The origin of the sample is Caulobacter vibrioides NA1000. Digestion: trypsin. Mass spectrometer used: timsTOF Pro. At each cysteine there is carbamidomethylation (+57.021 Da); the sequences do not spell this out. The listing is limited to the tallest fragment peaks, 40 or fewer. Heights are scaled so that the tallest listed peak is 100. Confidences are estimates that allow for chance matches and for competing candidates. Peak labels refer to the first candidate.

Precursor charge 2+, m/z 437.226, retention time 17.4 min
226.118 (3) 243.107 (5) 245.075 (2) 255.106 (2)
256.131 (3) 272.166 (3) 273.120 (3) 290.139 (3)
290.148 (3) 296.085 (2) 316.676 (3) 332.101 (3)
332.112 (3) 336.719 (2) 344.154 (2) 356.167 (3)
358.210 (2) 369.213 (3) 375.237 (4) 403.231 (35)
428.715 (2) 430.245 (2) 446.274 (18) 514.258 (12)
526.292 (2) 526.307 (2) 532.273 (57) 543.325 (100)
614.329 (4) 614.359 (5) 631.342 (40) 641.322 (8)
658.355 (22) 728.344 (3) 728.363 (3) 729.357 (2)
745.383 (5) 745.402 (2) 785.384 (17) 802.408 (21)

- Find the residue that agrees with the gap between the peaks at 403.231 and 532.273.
  The observed gap, 129.042, agrees with the residue mass of glutamate (E), 129.043.

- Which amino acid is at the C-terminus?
  The residue is arginine (R).

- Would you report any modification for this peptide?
  Negative.

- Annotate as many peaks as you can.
  b3 = 243.107, y2-NH3 = 273.120, y2 = 290.148, y3 = 403.231, p-NH3²⁺ = 428.715, y4-H2O = 514.258, y4 = 532.273, y5 = 631.342, y6-NH3 = 728.363, y6 = 745.383, y7-NH3 = 785.384, y7 = 802.408

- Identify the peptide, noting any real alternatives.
  AGNVELDR
Match confidence: 99%
Probably co-isolated: SEDPASIR [z=2] - b3 = 332.112, y3 = 375.237, y4 = 446.274, y5 = 543.325, y6 = 658.355